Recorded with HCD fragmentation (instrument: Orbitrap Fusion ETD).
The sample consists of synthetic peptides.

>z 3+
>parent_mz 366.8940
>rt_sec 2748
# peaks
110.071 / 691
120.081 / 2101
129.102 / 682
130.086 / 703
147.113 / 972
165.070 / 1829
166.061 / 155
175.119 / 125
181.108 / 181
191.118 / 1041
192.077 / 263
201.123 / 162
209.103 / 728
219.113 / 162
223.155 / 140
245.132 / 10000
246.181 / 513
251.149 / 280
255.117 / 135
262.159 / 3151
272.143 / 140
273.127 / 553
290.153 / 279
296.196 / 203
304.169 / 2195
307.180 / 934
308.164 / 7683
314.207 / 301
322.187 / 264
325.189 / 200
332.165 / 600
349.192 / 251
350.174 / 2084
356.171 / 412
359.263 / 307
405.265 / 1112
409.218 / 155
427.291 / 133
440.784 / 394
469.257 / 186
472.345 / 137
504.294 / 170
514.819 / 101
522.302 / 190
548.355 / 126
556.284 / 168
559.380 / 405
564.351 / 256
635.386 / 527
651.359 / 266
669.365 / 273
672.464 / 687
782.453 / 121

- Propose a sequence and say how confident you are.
  AFAHLSILVK [99%]

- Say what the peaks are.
  - 147.113: y1
- 246.181: y2
- 359.263: y3
- 472.345: y4
- 559.380: y5
- 672.464: y6
- 405.265: y7^2
- 440.784: y8^2
- 219.113: b2
- 129.102: y1-18
- 130.086: y1-17
- 191.118: a2
- 296.196: int LSI-18
- 314.207: int LSI
- 322.187: int AHL
- 356.171: int FAH
- 409.218: int AHLS
- 427.291: int LSIL
- 469.257: int FAHL
- 110.071: imm H
- 120.081: imm F

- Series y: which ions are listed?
  y1, y2, y3, y4, y5, y6, y7 and y8.

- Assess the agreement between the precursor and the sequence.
  The calculated m/z equals 366.8938; accordingly, the error equals +0.4 ppm.

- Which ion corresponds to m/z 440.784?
  That's y8^2 at m/z 440.784, in other words the last 8 residues (AHLSILVK), charge 2+.